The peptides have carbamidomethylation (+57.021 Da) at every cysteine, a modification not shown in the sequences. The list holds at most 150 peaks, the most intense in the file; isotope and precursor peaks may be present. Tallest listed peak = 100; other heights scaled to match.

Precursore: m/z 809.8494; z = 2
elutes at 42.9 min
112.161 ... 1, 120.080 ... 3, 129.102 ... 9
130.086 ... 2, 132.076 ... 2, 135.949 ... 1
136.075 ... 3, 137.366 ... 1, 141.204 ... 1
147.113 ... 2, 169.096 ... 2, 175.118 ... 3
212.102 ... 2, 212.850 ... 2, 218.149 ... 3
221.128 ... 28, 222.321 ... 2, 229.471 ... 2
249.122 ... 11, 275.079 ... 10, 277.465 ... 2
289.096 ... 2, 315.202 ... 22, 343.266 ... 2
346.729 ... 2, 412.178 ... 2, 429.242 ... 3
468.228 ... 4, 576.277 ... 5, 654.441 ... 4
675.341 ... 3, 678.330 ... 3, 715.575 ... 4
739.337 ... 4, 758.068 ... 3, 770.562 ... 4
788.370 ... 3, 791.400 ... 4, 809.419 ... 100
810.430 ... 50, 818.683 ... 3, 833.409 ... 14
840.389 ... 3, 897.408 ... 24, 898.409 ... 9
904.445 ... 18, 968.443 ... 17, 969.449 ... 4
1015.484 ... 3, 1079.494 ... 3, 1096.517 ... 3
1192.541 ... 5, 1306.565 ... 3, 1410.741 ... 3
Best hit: TFNCQAGTYM[+15.9949]NPAK 0.99
Modifications: oxidation on M10 | Intensity explained: 48% | Backbone bonds with an ion: 10 of 13 | Protein match: MMEL1 (MEDL_17309, A0A8S3R7I6) | Residues: 757-770 | Species: Mytilus edulis | Observed mass: 1617.684 Da | Order taken from the database: T1-F2, N3-Q5
Assignments: y1+ = 147.113 | y2+ = 218.149 | y3+ = 315.202 | y4+ = 429.242 | y5+ = 576.277 | y6+ = 739.337 | y7+ = 840.389 | y8+ = 897.408 | y9+ = 968.443 | b2+ = 249.122 | y1-H2O+ = 129.102 | y1-NH3+ = 130.086 | y6-CH4SO+ = 675.341 | y8-CH4SO+ = 833.409 | y9-CH4SO+ = 904.445 | y11-CH4SO+ = 1192.541 | a2+ = 221.128 | int PA = 169.096 | int NP = 212.102 | int NC = 275.079 | int CQ = 289.096 | imm F = 120.080 | imm Y = 136.075 | y8+ iso1 = 898.409 | y9+ iso1 = 969.449

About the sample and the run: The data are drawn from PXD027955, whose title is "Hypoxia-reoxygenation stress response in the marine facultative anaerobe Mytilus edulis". This one is from Mytilus edulis. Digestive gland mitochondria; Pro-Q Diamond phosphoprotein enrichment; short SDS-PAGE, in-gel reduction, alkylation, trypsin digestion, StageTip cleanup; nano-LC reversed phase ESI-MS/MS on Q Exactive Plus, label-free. The sample was digested using trypsin.